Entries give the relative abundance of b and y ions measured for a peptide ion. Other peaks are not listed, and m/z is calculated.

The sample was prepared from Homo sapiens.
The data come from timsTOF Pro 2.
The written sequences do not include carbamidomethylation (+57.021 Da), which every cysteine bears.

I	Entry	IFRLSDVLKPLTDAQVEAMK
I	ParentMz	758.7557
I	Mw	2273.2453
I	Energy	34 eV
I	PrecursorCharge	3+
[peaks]
1202.609	54 y11
1072.651	60 b9
992.472	79 y9
963.538	49 b17 2+
944.556	32 b8
891.424	63 y8
872.961	83 y16 2+
831.472	31 b7
829.445	53 y15 2+
776.397	27 y7
771.932	66 y14 2+
749.935	56 b13 2+
732.404	51 b6
705.360	40 y6
692.422	42 b12 2+
601.808	100 y11 2+
585.356	60 b10 2+
536.829	59 b9 2+
478.233	54 y4
261.160	56 b2

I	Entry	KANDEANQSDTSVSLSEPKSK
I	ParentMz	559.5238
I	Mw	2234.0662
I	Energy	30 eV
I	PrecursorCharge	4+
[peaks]
1162.631	23 y11
1061.584	37 y10
974.552	23 y9
875.483	26 y8
871.390	24 b8
788.451	21 y7
743.332	20 b7
682.849	39 y13 2+
675.367	62 y6
639.333	32 y12 2+
629.289	56 b6
588.335	32 y5
581.819	32 y11 2+
558.252	67 b5
487.779	60 y9 2+
459.293	100 y4
438.245	46 y8 2+
436.199	57 b8 2+
429.209	68 b4
372.170	53 b7 2+
362.240	30 y3
314.182	60 b3

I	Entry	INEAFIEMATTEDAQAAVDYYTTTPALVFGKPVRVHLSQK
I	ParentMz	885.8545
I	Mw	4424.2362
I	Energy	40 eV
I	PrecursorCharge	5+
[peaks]
1536.689	10 b14
1465.651	14 b13
1381.255	25 y25 2+
1350.625	36 b12
1345.737	45 y24 2+
1310.218	28 y23 2+
1260.684	24 y22 2+
1203.171	64 y21 2+
1121.639	41 y20 2+
1120.534	50 b10
1063.637	14 y9
1040.107	99 y19 2+
1019.487	57 b9
989.583	82 y18 2+
948.450	23 b8
939.060	97 y17 2+
888.536	100 y16 2+
840.009	40 y15 2+
817.409	46 b7
804.491	23 y14 2+
747.949	30 y13 2+
698.415	38 y12 2+
688.366	45 b6
624.880	40 y11 2+
575.282	29 b5
532.322	9 y9 2+
428.214	47 b4
357.177	33 b3
228.134	38 b2